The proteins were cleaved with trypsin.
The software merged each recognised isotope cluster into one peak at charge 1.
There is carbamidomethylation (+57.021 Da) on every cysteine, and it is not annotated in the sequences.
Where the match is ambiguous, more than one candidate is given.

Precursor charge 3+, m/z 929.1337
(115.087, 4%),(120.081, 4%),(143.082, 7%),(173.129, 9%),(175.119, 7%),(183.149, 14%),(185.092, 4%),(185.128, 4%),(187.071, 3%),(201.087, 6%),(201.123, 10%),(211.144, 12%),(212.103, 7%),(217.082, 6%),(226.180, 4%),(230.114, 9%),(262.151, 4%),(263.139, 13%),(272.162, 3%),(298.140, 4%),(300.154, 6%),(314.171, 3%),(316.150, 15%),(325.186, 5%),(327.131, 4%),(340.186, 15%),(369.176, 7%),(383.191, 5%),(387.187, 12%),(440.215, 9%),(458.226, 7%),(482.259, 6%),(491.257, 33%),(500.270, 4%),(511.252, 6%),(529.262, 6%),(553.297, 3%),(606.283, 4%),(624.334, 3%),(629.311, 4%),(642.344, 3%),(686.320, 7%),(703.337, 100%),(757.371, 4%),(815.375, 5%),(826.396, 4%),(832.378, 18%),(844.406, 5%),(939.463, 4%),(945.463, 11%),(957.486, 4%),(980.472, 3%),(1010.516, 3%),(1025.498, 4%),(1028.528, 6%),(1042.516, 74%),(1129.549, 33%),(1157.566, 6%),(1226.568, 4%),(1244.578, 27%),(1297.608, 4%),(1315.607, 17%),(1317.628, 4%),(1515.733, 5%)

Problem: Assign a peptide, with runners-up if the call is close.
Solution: AASLDALDSLAELSLADSPLEPDTQSR - 99%

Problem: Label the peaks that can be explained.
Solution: a2 115.087, b2 143.082, int. SL-CO 173.129, y1 175.119, int. PL-CO 183.149, int. SP 185.092, int. AL 185.128, int. DA 187.071, int. AE 201.087, int. SL 201.123, int. PL 211.144, b3-H2O 212.103, int. DT 217.082, b3 230.114, y2 262.151, int. ASL 272.162, int. SLD-H2O 298.140, int. LDA 300.154, int. LAE 314.171, int. SLD 316.150, b4-H2O 325.186, int. PLE 340.186, int. ASLD 387.187, b5-H2O 440.215, b5 458.226, y4 491.257, b6-H2O 511.252, b6 529.262, y5 606.283, b7-H2O 624.334, b7 642.344, y6 703.337, b8 757.371, b9-H2O 826.396, y7 832.378, b9 844.406, y8 945.463, b10 957.486, b11-H2O 1010.516, y9-NH3 1025.498, b11 1028.528, y9 1042.516, y10 1129.549, b12 1157.566, y11-H2O 1226.568, y11 1244.578, y12-H2O 1297.608, y12 1315.607, y14 1515.733

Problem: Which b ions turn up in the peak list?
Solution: b2, b3, b5, b6, b7, b8, b9, b10, b11 and b12.